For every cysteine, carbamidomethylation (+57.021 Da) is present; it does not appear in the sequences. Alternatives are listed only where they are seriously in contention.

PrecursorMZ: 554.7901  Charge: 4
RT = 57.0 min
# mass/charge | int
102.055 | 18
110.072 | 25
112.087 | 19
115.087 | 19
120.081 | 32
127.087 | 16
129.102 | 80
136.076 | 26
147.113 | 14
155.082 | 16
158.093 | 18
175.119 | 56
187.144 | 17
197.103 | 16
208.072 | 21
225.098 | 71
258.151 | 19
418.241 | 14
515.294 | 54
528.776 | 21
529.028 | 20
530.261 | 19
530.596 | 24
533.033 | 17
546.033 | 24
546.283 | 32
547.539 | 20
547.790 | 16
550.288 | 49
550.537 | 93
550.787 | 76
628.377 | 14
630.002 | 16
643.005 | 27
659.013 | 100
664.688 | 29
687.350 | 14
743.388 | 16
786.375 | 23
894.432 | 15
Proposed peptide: SHSSSRRGFSANSARLPGVSR (fairly confident, 90%)
Modifications: none; Monoisotopic mass: 2215.1319 Da; Precursor neutral mass: 2215.131 Da; Residues whose order the peaks leave open: S3-R15, G18-S20
Peak annotations: 175.119 -> y1 +R; 418.241 -> y4 +GVS; 515.294 -> y5 +P; 258.151 -> y5++; 628.377 -> y6 +L; 664.688 -> y19+++; 533.033 -> y20++++ +H; 225.098 -> b2 +SH; 530.261 -> b15+++; 158.093 -> y1-NH3; 786.375 -> b15-NH3++; 197.103 -> a2; 550.288 -> precursor-H2O++++; 550.537 -> precursor-NH3++++; 127.087 -> PG-CO internal; 155.082 -> PG internal; 110.072 -> imm. H; 112.087 -> imm. R-NH3; 120.081 -> imm. F; 530.596 -> b15+++ 13C; 550.787 -> precursor-NH3++++ 13C

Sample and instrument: Species of origin: Homo sapiens. The sample: method: Q Exactive, nanoUPLC C18, data-dependent MS/MS; material: archaeological dental calculus; extract: FASP tryptic peptides. Protease: trypsin. Fragmentation method: HCD.